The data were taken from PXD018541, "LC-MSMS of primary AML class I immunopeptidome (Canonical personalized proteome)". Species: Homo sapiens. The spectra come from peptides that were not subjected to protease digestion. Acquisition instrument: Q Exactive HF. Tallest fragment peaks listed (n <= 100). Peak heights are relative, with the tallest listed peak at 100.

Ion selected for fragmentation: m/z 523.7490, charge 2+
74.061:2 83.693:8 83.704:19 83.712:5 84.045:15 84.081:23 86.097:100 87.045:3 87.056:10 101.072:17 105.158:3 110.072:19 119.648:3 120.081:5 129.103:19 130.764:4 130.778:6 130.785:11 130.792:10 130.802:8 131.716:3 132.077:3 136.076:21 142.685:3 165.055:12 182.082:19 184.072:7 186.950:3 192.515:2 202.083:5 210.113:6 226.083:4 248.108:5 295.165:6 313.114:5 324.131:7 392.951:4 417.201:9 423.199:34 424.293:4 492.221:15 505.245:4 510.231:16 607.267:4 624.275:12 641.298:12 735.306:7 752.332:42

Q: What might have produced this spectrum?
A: HADVSNQLY (prob. 99%)

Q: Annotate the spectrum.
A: 182.082: y1; 295.165: y2; 324.131: b3; 423.199: b4; 510.231: b5; 624.275: b6; 752.332: b7; 607.267: y5-NH3; 492.221: b5-H2O; 735.306: b7-NH3; 184.072: internal-SN-H2O; 202.083: internal-SN; 84.045: Q-NH3 immonium; 86.097: L/I immonium; 87.056: N immonium; 101.072: Q immonium; 110.072: H immonium; 136.076: Y immonium

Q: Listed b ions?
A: b3, b4, b5, b6 and b7.

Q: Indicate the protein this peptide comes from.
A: V-type proton ATPase subunit B, brain isoform (ATP6V1B2, P21281), residues 415 to 423.

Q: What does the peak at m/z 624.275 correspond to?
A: m/z 624.275, ion b6, the first 6 residues (HADVSN), charge 1+.